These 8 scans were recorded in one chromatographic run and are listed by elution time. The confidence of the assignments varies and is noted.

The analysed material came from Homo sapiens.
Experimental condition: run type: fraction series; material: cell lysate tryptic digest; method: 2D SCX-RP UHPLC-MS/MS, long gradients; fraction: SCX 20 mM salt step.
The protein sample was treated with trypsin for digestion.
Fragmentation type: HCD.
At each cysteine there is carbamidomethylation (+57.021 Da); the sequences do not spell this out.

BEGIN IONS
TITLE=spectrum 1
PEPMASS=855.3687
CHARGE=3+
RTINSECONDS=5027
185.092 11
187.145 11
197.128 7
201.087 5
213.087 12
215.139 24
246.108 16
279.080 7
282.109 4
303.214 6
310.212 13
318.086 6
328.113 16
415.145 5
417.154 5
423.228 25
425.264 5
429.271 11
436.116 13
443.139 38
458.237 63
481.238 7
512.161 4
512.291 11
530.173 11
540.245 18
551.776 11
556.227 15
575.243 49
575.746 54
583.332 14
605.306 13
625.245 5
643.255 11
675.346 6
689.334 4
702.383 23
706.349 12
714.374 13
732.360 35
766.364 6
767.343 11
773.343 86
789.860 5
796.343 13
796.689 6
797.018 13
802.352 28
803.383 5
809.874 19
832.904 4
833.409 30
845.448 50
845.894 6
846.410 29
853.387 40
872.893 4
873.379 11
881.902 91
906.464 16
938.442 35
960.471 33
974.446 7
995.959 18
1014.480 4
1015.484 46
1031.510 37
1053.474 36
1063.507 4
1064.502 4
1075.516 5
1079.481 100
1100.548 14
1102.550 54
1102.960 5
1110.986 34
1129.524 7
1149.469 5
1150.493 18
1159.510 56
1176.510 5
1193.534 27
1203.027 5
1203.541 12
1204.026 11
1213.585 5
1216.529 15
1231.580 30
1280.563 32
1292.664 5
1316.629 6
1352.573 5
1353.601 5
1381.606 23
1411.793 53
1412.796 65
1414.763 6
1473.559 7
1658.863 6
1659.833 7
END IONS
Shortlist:
* SASPDDDLGSSNWEAADLGNEERK with an M+1 precursor, fairly confident, 90%
Explained intensity: 47%
Labelled peaks: 246.108 b3 | 303.214 y2 | 328.113 PDD internal | 415.145 SPDD internal | 423.228 y7++ | 443.139 PDDD internal | 551.776 y10++ | 556.227 PDDDL internal | 675.346 y5 | 732.360 y6 | 766.364 y13++ | 773.343 y21+++ | 802.352 y22+++ | 809.874 y14++ | 845.448 y7 | 853.387 y15++ | 872.893 y16-H2O++ | 873.379 y16-NH3++ | 881.902 y16++ | 938.442 y17++ | 960.471 y8 | 995.959 y18++ | 1014.480 y9-NH3 | 1015.484 y9-NH3 iso1 | 1031.510 y9 | 1053.474 y19++ | 1102.550 y10 | 1110.986 y20++ | 1150.493 y21-H2O++ | 1159.510 y21++ | 1203.027 y22++ | 1213.585 y11-H2O | 1231.580 y11

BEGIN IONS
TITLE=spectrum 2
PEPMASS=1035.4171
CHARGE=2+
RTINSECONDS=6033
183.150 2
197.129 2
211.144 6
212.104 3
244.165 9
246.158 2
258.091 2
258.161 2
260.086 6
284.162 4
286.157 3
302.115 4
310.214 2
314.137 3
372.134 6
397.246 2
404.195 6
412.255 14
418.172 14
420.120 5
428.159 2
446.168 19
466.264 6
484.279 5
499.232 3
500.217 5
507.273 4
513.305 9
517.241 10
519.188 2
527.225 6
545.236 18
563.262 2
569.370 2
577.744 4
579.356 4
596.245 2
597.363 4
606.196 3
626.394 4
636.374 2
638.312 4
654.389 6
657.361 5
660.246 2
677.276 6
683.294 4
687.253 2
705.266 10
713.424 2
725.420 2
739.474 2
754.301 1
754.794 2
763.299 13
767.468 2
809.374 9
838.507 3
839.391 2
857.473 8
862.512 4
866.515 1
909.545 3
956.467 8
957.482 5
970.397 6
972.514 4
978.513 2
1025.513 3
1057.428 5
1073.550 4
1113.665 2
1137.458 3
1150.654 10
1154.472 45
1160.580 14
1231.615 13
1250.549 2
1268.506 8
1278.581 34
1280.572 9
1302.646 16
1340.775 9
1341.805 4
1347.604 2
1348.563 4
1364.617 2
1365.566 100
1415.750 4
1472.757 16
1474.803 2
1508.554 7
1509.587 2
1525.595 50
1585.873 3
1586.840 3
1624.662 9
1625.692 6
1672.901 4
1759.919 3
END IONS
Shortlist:
* SGDWVCPNPSCGN[Deamidated]MNFAR, confident, 98%
Precursor error: +0.3 ppm; Explained intensity: 53%
Labelled peaks: 212.104 PN internal | 246.158 y2 | 258.091 CP internal | 258.161 WV-CO internal | 260.086 b3 | 286.157 WV internal | 302.115 DW internal | 372.134 CPN internal | 418.172 a4 | 420.120 SCGN[Deamidated] internal | 428.159 b4-H2O | 446.168 b4 | 507.273 y4 | 517.241 a5 | 527.225 b5-H2O | 545.236 b5 | 577.744 y10++ | 638.312 y5 | 677.276 a6 | 683.294 y12++ | 687.253 b6-H2O | 705.266 b6 | 754.301 y13-H2O++ | 754.794 y13-NH3++ | 763.299 y13++ | 970.397 y8 | 1057.428 y9 | 1137.458 y10-NH3 | 1154.472 y10 | 1268.506 y11 | 1348.563 y12-NH3 | 1365.566 y12 | 1508.554 y13-NH3 | 1525.595 y13 | 1624.662 y14

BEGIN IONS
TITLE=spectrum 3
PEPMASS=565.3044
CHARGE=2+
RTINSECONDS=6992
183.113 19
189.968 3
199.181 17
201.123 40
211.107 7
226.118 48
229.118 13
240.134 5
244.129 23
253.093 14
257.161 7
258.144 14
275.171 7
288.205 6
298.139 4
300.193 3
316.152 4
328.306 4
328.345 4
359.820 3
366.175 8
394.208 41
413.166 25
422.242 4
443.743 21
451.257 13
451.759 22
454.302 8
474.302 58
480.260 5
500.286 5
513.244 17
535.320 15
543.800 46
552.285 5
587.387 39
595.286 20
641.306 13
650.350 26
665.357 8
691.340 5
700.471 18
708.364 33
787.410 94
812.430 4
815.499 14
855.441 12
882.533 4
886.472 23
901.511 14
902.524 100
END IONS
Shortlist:
* [Carbamyl]-SLVHDLFQK, confident, 99%
Precursor error: +1.3 ppm; Explained intensity: 51%
Labelled peaks: 201.123 DL-CO internal | 226.118 b2-H2O | 229.118 DL internal | 244.129 b2 | 253.093 HD internal | 257.161 y2-H2O | 258.144 y2-NH3 | 275.171 y2 | 298.139 b5++ | 366.175 HDL internal | 394.208 y6++ | 422.242 y3 | 443.743 y7++ | 480.260 b4 | 500.286 y8++ | 513.244 HDLF internal | 535.320 y4 | 595.286 b5 | 650.350 y5 | 708.364 b6 | 787.410 y6 | 855.441 b7 | 886.472 y7

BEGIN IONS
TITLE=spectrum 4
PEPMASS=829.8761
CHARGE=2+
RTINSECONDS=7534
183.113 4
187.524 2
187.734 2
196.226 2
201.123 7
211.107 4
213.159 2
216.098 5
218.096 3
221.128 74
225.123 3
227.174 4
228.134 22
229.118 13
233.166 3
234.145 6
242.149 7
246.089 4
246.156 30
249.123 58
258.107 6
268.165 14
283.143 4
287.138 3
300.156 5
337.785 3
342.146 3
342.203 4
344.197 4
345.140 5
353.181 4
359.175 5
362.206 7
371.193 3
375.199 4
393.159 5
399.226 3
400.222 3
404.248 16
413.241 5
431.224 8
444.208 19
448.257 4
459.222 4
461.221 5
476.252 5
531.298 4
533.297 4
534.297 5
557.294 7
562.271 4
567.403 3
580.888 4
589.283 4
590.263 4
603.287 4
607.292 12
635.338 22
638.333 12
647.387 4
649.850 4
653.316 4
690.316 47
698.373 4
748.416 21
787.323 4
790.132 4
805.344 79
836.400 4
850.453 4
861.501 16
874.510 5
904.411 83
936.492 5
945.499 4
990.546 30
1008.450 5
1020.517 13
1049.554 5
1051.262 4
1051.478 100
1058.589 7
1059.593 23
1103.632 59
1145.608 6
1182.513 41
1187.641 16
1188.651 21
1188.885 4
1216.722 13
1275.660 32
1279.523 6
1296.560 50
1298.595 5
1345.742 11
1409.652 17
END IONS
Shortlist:
* TFLNMFVDSNQDAR with an M+1 precursor, fairly confident, 90%
Explained intensity: 55%
Labelled peaks: 218.096 NM-CO internal | 221.128 a2 | 228.134 LN internal | 246.089 NM internal | 246.156 y2 | 249.123 b2 | 344.197 b3-H2O | 359.175 LNM internal | 362.206 b3 | 375.199 FLN internal | 393.159 NMF internal | 448.257 a4 | 459.222 b4-NH3 | 476.252 b4 | 589.283 b5-H2O | 590.263 b5-NH3 | 603.287 y5 | 607.292 b5 | 690.316 y6 | 787.323 y7-H2O | 805.344 y7 | 836.400 b7-NH3 | 904.411 y8 | 1051.478 y9 | 1182.513 y10 | 1279.523 y11-NH3 | 1296.560 y11 | 1409.652 y12

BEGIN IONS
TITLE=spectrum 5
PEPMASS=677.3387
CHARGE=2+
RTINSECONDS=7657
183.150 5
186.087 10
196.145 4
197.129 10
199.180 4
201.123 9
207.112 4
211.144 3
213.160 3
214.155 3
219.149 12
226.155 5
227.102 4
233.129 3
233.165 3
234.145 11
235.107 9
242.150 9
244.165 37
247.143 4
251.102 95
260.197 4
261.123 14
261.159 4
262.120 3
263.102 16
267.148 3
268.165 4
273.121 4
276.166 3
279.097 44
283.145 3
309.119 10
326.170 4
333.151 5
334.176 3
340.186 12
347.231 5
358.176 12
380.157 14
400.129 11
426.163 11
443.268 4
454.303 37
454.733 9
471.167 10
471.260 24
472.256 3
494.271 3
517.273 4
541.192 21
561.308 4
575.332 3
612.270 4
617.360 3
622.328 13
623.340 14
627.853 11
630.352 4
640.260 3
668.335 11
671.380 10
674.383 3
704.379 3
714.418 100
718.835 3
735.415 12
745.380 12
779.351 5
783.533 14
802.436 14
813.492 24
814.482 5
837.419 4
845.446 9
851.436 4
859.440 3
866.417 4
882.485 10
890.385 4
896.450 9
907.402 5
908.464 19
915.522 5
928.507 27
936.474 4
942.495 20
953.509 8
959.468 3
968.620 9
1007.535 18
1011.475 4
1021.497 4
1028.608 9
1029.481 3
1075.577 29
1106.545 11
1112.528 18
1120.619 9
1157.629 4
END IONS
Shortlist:
* DYFN[Deamidated]VPYPLPK, confident, 99%
Precursor error: -1.8 ppm; Explained intensity: 50%
Labelled peaks: 183.150 PL-CO internal | 197.129 VP internal | 211.144 PL internal | 226.155 y2-H2O | 233.129 PY-CO internal | 235.107 FN[Deamidated]-CO internal | 244.165 y2 | 251.102 a2 | 261.123 PY internal | 263.102 FN[Deamidated] internal | 279.097 b2 | 358.176 PYP internal | 426.163 b3 | 454.303 y4 | 471.260 PYPL internal | 541.192 b4 | 617.360 y5 | 640.260 b5 | 668.335 precursor-H2O++ | 714.418 y6 | 813.492 y7 | 928.507 y8 | 1075.577 y9

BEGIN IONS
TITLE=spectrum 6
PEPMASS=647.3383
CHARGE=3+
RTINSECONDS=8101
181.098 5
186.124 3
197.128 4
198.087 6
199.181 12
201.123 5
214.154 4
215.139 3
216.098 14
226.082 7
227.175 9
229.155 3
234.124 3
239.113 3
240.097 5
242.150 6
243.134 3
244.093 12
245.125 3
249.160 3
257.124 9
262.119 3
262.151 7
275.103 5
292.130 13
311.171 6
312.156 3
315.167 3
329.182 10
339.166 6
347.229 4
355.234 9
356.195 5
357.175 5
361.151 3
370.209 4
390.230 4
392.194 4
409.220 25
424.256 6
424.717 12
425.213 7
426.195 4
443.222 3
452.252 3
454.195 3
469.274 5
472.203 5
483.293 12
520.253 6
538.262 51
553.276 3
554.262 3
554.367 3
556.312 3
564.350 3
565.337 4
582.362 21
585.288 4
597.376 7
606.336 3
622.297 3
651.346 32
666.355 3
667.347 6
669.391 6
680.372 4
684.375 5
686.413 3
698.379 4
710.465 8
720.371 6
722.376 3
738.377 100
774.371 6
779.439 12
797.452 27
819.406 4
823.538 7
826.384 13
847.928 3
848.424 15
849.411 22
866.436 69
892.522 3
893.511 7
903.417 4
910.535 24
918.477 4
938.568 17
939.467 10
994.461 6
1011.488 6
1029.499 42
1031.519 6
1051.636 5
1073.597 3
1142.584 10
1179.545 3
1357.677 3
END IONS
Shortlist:
* LLQQVSQIYQSIEFSR with an M+1 precursor, fairly confident, 90%
Explained intensity: 73%
Labelled peaks: 198.087 SQ-H2O internal | 199.181 a2 | 201.123 SI internal | 214.154 LQ-CO internal | 215.139 IE-CO internal | 216.098 SQ internal | 227.175 b2 | 242.150 LQ internal | 243.134 IE internal | 245.125 y2-NH3 | 257.124 QQ internal | 262.151 y2 | 292.130 YQ internal | 311.171 SQI-H2O internal | 315.167 QVS internal | 329.182 SQI internal | 355.234 b3 | 356.195 QQV internal | 370.209 LQQ internal | 392.194 y3-NH3 | 409.220 y3 | 424.717 y7-H2O++ | 425.213 y7-NH3++ | 443.222 QQVS internal | 469.274 LQQV internal | 483.293 b4 | 520.253 y4-H2O | 538.262 y4 | 554.367 a5 | 564.350 b5-H2O | 565.337 b5-NH3 | 582.362 b5 | 651.346 y5 | 669.391 b6 | 720.371 y6-H2O | 738.377 y6 | 779.439 b7-H2O | 797.452 b7 | 847.928 y14-H2O++ | 848.424 y7-H2O | 849.411 y7-NH3 | 866.436 y7 | 892.522 b8-H2O | 893.511 b8-NH3 | 910.535 b8 | 1011.488 y8-H2O | 1029.499 y8 | 1073.597 b9 | 1142.584 y9 | 1357.677 y11

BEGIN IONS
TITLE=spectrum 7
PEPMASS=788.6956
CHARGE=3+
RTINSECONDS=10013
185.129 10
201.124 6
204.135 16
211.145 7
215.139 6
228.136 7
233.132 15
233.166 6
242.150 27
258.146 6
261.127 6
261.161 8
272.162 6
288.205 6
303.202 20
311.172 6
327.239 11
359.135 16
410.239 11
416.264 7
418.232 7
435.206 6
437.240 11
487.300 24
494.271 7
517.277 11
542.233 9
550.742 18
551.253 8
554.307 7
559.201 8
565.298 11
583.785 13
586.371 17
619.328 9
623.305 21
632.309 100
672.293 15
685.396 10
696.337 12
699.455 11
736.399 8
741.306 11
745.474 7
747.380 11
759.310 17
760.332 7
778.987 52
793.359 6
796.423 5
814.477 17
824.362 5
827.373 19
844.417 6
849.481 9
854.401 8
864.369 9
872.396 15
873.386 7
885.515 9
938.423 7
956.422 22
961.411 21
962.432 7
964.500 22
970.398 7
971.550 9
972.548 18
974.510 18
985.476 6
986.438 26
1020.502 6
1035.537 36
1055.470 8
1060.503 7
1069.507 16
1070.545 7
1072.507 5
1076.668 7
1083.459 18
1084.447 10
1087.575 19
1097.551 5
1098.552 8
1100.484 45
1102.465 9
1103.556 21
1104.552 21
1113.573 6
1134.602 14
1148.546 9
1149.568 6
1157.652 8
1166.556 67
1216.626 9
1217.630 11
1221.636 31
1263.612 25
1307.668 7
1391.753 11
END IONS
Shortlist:
* IPDWCSLNNPPLEMMFDVGK with an M+1 precursor, leaning, 80%
* IPDWCSLNN[Deamidated]PPLEMMFDVGK, doubtful, 10%
The extra dalton could be deamidation or an isotope peak.
Labelled peaks (top candidate): 204.135 y2 | 211.145 b2 | 303.202 y3 | 418.232 y4 | 437.240 PPLE internal | 559.201 PDWC internal | 565.298 y5 | 583.785 y10++ | 623.305 y11-H2O++ | 632.309 y11++ | 696.337 y6 | 741.306 b6-H2O | 759.310 b6 | 827.373 y7 | 872.396 b7 | 938.423 y8-H2O | 956.422 y8 | 986.438 b8 | 1069.507 y9 | 1083.459 b9-NH3 | 1100.484 b9 | 1148.546 y10-H2O | 1166.556 y10 | 1263.612 y11

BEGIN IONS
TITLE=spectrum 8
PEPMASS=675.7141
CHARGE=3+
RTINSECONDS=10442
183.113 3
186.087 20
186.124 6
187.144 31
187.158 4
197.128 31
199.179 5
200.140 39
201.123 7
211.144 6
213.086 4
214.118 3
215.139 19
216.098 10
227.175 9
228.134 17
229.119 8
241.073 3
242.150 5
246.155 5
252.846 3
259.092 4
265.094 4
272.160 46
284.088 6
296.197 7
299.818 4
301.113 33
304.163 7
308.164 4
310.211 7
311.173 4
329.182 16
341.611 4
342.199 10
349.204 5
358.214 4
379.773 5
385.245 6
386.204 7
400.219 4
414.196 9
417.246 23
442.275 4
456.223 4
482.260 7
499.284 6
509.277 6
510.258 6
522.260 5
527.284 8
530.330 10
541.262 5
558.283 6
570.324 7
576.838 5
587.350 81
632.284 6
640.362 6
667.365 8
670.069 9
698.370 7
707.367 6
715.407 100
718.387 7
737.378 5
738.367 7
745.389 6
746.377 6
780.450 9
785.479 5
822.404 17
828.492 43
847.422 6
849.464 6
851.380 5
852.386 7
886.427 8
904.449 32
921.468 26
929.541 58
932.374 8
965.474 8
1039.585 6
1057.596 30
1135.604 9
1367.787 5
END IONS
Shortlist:
* GQN[Deamidated]LLLTNLQTIQGILER, fairly confident, 95%
Precursor error: -3.0 ppm; Explained intensity: 65%
Labelled peaks: 186.087 b2 | 187.144 LT-CO internal | 197.128 LT-H2O internal | 199.179 LL-CO internal | 200.140 NL-CO internal | 201.123 N[Deamidated]L-CO internal | 215.139 LT internal | 216.098 TN internal | 227.175 LL internal | 228.134 NL internal | 229.119 N[Deamidated]L internal | 242.150 LQ internal | 284.088 b3-NH3 | 301.113 b3 | 304.163 y2 | 311.173 LTN-H2O internal | 329.182 LTN internal | 342.199 N[Deamidated]LL internal | 349.204 y6-H2O++ | 386.204 a4 | 400.219 y3-NH3 | 414.196 b4 | 417.246 y3 | 499.284 a5 | 509.277 b5-H2O | 510.258 b5-NH3 | 527.284 b5 | 530.330 y4 | 570.324 y5-NH3 | 576.838 y10-H2O++ | 587.350 y5 | 640.362 b6 | 715.407 y6 | 828.492 y7 | 929.541 y8 | 1039.585 y9-H2O | 1057.596 y9